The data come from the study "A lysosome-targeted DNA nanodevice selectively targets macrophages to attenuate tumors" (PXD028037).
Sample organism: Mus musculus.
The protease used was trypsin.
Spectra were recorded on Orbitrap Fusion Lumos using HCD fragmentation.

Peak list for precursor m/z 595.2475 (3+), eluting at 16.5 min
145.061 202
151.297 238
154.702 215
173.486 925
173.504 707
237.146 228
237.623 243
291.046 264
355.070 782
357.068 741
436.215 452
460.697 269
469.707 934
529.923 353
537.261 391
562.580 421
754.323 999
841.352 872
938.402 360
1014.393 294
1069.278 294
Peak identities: {"436.215": "y(4)", "537.261": "y(5) +T", "754.323": "y(7) +C[+57.0215]G", "841.352": "y(8) +S", "938.402": "y(9) +P", "469.707": "y(9)^2+", "145.061": "b(2) +SG", "460.697": "y(9)-H2O^2+"}
Call: SGGGGGSSGAGGGPSC[+57.0215]GTSSSR - 0.90
Modified residues: carbamidomethylation on C16 | Precursor mass error: +1.1 ppm | Cleavages seen: 6 of 21 | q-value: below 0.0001 | From protein: Signal peptidase complex subunit 2 (Spcs2, Q9CYN2) | Order taken from the database: S1-G2, G3-G13, C16-G17, S19-R22